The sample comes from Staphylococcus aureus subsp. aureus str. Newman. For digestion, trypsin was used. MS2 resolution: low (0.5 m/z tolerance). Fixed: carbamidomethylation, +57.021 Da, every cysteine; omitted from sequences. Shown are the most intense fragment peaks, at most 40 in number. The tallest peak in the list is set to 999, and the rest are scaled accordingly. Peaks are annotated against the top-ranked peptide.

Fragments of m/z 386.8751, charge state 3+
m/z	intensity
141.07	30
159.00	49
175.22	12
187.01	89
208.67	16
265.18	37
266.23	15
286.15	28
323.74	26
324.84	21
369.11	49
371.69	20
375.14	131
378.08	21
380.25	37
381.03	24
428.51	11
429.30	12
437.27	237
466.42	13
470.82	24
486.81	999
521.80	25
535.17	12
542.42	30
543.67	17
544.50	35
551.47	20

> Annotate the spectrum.
323.74  y5++
380.25  y6++ +I
437.27  y7++ +N
486.81  y8++ +V
187.01  b2 +GE
159.00  a2

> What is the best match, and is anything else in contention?
GEVNIDDLKR
Match probability: 0.99
Not ruled out: none in contention

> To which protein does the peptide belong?
Probable glycine dehydrogenase (decarboxylating) subunit 2 (gcvPB, A6QH79), residues 196 to 205.

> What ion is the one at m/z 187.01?
The m/z 187.01 peak is b2, meaning the first 2 residues (GE), charge 1+.